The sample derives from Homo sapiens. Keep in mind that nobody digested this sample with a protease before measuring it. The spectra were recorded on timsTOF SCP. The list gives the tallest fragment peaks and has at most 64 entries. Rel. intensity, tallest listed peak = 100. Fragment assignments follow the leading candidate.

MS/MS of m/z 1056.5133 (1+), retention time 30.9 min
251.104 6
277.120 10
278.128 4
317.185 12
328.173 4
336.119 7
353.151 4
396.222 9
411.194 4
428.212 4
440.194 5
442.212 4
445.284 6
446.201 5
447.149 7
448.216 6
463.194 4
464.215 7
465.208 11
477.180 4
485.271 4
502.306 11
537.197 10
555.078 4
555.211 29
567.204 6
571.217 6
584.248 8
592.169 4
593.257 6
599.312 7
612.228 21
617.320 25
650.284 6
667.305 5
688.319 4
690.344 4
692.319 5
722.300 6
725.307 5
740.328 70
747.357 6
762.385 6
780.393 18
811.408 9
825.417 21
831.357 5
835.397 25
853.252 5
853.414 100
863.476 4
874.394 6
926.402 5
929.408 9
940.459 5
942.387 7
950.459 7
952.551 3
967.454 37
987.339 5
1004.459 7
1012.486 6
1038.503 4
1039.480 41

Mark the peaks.
317.185 [y3 +INA] | 445.284 [y4 +K] | 502.306 [y5 +G] | 617.320 [y6 +D] | 780.393 [y7 +Y] | 277.120 [b2 +FE] | 440.194 [b3 +Y] | 555.211 [b4 +D] | 612.228 [b5 +G] | 740.328 [b6 +K] | 853.414 [b7 +I] | 967.454 [b8 +N] | 485.271 [y5-NH3] | 599.312 [y6-H2O] | 762.385 [y7-H2O] | 537.197 [b4-H2O] | 835.397 [b7-H2O] | 825.417 [a7] | 1038.503 [precursor-H2O] | 1039.480 [precursor-NH3] | 336.119 [internal YDG] | 464.215 [internal YDGK] | 278.128 [b2 isotope]

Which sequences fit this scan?
FEYDGKINA, probability 0.99

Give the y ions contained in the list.
y3, y4, y5, y6 and y7.

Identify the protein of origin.
Neurolysin, mitochondrial (NLN, Q9BYT8), residues 350 to 358.

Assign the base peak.
What appears at m/z 853.414 is b7, namely the first 7 residues (FEYDGKI), charge 1+.